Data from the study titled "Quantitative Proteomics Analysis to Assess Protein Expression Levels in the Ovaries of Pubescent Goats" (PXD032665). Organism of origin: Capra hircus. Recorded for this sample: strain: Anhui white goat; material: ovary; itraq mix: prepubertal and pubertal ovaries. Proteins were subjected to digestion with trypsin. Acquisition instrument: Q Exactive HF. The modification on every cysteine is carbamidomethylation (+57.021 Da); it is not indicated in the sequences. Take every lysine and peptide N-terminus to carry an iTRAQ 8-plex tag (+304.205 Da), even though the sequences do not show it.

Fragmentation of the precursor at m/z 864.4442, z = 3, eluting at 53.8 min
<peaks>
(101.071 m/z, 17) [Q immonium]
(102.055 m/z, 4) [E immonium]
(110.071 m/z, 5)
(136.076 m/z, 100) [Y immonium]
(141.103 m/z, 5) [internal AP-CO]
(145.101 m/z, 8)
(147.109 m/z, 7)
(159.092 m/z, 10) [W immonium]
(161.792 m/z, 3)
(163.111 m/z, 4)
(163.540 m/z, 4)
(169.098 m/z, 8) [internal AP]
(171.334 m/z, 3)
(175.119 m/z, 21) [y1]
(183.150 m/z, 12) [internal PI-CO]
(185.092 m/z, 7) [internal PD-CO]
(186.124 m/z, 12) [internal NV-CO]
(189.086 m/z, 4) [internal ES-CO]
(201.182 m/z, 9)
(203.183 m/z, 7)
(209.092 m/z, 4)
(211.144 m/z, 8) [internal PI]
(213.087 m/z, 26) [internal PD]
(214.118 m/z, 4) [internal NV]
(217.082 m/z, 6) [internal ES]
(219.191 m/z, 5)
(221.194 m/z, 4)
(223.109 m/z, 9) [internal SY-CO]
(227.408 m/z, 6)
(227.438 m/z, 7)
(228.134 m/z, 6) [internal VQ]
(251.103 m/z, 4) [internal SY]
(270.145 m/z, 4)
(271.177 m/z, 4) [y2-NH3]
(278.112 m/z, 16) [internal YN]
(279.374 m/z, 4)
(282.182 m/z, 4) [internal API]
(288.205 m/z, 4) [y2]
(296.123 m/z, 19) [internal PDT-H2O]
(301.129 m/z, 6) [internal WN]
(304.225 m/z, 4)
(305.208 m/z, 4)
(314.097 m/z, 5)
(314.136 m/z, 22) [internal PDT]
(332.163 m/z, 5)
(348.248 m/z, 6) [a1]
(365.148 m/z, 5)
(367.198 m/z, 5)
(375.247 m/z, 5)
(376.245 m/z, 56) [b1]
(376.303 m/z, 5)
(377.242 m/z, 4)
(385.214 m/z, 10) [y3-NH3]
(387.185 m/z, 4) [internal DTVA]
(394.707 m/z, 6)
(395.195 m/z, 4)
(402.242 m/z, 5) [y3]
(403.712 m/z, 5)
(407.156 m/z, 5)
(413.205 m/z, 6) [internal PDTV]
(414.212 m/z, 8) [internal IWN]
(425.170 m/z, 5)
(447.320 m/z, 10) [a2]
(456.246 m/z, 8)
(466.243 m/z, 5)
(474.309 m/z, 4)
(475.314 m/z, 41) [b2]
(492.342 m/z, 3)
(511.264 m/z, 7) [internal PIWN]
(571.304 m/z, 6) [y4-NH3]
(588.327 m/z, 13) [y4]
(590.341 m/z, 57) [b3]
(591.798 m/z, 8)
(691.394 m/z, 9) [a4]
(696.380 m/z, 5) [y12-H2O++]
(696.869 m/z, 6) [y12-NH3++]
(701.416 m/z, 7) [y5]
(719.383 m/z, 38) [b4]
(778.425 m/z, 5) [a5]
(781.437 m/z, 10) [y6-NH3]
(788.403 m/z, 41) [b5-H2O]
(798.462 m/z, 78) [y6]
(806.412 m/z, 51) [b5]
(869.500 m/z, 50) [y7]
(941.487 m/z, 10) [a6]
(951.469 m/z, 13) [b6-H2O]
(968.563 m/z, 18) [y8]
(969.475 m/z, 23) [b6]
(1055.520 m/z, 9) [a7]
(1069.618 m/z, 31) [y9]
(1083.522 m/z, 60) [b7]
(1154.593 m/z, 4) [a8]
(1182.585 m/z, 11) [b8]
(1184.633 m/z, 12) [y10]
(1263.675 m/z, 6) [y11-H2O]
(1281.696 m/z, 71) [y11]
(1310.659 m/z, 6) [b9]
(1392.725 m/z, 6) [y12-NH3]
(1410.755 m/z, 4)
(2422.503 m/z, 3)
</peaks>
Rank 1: AVDESYNVQPDTVAPIWNLR (very strong)
PTMs: only the fixed ones
Elemental formula: C109[13C]7H179N30[15N]O36
Mass error: -8.7 ppm
Share of listed intensity explained: 86%
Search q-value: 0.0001
Precursor neutral mass: 2590.311 Da